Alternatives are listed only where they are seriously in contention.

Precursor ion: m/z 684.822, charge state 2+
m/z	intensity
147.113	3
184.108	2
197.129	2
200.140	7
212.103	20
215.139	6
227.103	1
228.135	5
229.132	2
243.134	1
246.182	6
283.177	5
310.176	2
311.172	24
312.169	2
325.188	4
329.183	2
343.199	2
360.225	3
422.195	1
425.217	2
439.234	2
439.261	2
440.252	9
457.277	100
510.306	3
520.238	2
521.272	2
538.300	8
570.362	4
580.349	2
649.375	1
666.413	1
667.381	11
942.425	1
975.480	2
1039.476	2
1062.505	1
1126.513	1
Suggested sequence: EISPEQLM[+15.9949]DYK [strong, 90%]
Chemical formula: C59H93N13O22S; Precursor neutral mass: 1367.629 Da
Fragment assignments:
y1: 147.113
a2: 215.139
b2: 243.134
y2: 310.176
y8 2+: 520.238
y7: 942.425
y8-CH4SO: 975.480
y8: 1039.476
y9-CH4SO: 1062.505
y9: 1126.513

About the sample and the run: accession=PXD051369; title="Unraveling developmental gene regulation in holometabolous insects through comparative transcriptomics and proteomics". Sampled organism(s): Bombyx mori. enzyme=trypsin. The instrument was Orbitrap Exploris 480, and the fragmentation method was HCD.